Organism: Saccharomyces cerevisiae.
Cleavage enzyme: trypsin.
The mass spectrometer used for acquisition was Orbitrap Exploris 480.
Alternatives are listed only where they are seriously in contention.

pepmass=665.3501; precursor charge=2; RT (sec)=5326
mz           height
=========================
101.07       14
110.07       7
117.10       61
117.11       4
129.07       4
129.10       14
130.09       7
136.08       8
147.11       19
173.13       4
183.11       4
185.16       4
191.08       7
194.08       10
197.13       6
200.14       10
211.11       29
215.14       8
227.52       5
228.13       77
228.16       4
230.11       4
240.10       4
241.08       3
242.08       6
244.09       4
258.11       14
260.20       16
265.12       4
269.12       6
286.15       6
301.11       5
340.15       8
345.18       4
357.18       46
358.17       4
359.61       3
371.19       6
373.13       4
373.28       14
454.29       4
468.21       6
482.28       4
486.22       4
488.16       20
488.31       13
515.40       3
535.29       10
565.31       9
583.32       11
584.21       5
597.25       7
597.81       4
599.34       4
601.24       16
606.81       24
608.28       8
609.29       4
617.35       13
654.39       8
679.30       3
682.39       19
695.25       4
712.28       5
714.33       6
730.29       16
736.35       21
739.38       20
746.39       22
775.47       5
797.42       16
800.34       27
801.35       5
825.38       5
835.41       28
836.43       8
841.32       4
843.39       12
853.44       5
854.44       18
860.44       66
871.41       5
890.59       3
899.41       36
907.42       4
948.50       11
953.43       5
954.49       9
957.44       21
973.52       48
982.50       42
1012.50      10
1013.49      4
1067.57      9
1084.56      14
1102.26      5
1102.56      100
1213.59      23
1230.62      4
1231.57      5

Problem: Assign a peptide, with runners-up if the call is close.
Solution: VQEINEEDILK (0.99)

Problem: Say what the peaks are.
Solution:
imm(Q) 101.07
y1-H2O 129.10
y1-NH3 130.09
y1 147.11
a2 200.14
b2-NH3 211.11
b2 228.13
internal QE-CO 230.11
internal QE-H2O 240.10
internal NE 244.09
internal QE 258.11
y2 260.20
b3-NH3 340.15
b3 357.18
internal QEI 371.19
internal NEE 373.13
y3 373.28
internal EINE 486.22
internal NEED 488.16
y4 488.31
y5-H2O 599.34
y10-H2O++ 606.81
y5 617.35
y6 746.39
y7 860.44
y8 973.52
y9-H2O 1084.56
y9 1102.56
y10-NH3 1213.59
y10 1230.62

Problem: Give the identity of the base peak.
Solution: The signal at m/z 1102.56 corresponds to y9, namely the last 9 residues (EINEEDILK), charge 1+.

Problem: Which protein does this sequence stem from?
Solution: Cytochrome c oxidase assembly protein COX16, mitochondrial (COX16, P47081), residues 67 to 77.